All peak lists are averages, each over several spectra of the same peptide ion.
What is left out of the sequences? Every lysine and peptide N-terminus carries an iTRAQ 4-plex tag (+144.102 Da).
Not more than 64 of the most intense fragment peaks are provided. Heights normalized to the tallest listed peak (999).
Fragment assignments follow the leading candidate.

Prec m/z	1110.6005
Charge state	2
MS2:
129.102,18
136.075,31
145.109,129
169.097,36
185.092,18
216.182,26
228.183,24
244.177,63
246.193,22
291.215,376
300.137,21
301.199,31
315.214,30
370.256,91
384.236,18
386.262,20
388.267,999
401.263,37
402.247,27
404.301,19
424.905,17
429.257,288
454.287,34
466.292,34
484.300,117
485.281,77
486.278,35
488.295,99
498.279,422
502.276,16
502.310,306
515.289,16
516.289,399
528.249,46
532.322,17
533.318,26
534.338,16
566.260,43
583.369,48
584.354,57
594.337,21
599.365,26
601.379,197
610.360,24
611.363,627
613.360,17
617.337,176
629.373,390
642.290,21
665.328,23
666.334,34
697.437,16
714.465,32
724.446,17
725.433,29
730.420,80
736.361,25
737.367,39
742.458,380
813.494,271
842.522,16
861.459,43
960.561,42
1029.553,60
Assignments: y1 = 291.215 | y2 = 388.267 | y3 = 502.310 | y4 = 617.337 | y5 = 730.420 | y6 = 861.459 | y8 = 1029.553 | b1 = 244.177 | b2 = 315.214 | b3 = 429.257 | b4 = 516.289 | b5 = 629.373 | b6 = 742.458 | b7 = 813.494 | b8 = 960.561 | y2-H2O = 370.256 | y3-H2O = 484.300 | y3-NH3 = 485.281 | b4-H2O = 498.279 | b5-H2O = 611.363 | b6-H2O = 724.446 | b6-NH3 = 725.433 | a1 = 216.182 | a3 = 401.263 | a4 = 488.295 | a5 = 601.379 | a6 = 714.465 | internal-PA = 169.097 | internal-SP = 185.092 | internal-PAM = 300.137 | internal-PAMID = 528.249 | internal-PAMIDN = 642.290 | whole tag = 145.109 | y3-NH3 13C = 486.278
Best match: VANSLLAFGSSPAMIDNPK
Reliability: high
Molecular formula: C93[13C]6H162N24[15N]2O29S | Monoisotopic mass: 2219.1864 Da | Share of listed intensity explained: 88% | Cleavages seen: 15 of 18 | Residues whose order the peaks leave open: G9-S11, P12-A13

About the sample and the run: This sample is of Plasmodium falciparum origin. Fragmented by HCD.